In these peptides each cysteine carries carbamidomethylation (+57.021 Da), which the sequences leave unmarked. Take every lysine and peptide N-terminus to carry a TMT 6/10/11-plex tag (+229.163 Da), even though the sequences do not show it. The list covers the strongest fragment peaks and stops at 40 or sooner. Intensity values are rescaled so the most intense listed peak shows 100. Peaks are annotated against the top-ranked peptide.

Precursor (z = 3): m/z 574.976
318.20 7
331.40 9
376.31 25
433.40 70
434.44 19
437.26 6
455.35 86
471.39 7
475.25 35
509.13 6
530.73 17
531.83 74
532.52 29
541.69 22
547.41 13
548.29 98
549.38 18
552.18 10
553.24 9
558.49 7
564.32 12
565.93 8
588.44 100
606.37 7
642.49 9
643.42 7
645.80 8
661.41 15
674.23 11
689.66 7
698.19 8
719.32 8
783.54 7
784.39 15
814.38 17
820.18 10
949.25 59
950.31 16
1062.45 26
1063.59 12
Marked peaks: {"376.31": "y1", "433.40": "y2", "548.29": "y3", "661.41": "y4", "331.40": "y4^2", "719.32": "y10^2", "820.18": "b5", "949.25": "b6", "475.25": "b6^2", "1062.45": "b7", "531.83": "b7^2", "588.44": "b8^2", "645.80": "b9^2", "674.23": "b10^2", "434.44": "y2 isotope", "549.38": "y3 isotope", "950.31": "b6 isotope", "1063.59": "b7 isotope"}
Possible sequences:
* GICEMELLDGK	99%
Share of listed intensity explained: 66% | Bond coverage: 7 of 10 | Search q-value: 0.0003 | Measured neutral mass: 1721.906 Da | Residues the ladder does not order: I2-M5

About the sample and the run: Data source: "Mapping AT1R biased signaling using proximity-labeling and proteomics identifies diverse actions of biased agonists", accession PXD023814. Source species: Homo sapiens. Doxycycline-induced AT1R-APEX cells, biotin-phenol/H2O2 labeling, TCA precipitation, streptavidin enrichment, LysC/trypsin on-bead digestion, SL-TMT labeling and pooling, Sep-Pak C18; Orbitrap Fusion / Fusion Lumos LC-MS/MS. The sample: material: cells (streptavidin-enriched proximity-labeled proteins); genotype: doxycycline-inducible AT1R-APEX overexpression; extract: biotin-streptavidin enrichment; method: TMT multiplexed labeling, Orbitrap. The protease here was trypsin. MS/MS fragmentation: CID. Low-resolution MS/MS; allow 0.5 m/z on fragment masses.